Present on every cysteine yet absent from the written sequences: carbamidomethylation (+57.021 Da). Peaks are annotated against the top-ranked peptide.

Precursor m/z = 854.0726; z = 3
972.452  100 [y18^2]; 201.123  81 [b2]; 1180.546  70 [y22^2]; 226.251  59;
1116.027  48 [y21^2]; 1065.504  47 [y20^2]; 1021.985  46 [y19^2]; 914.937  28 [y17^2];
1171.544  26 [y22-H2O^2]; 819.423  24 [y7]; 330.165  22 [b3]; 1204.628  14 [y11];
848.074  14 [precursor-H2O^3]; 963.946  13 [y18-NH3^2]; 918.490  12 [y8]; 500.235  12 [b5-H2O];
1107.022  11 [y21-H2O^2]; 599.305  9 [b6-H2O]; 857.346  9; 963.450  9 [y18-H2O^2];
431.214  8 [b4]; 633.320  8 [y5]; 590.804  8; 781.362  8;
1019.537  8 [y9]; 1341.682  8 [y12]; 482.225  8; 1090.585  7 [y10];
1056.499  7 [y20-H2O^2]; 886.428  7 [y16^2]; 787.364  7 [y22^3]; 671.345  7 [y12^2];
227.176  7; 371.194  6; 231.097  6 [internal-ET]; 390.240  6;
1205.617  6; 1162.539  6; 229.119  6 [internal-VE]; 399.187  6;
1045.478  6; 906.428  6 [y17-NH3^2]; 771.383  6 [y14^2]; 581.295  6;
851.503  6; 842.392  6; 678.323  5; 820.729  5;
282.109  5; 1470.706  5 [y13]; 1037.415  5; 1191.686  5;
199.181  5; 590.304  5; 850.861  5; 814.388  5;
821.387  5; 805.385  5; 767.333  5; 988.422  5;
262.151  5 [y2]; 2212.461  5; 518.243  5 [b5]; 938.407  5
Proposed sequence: TVETSVN(deam)GTEAEHNATVSVEEISR (0.99)
Modifications: deamidation on N7 | Monoisotopic mass: 2559.1936 Da | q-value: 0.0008

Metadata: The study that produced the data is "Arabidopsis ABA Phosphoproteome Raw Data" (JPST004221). The sample comes from Arabidopsis thaliana. Sample details: strain: Col-0; genotype: wild type; material: shoot; treatment: abscisic acid (ABA); dose: 50 µM; time: 90 min; extract: phosphopeptide enrichment (HAMMOC). The proteins were cleaved with trypsin. Instrument: Q Exactive; fragmentation: HCD.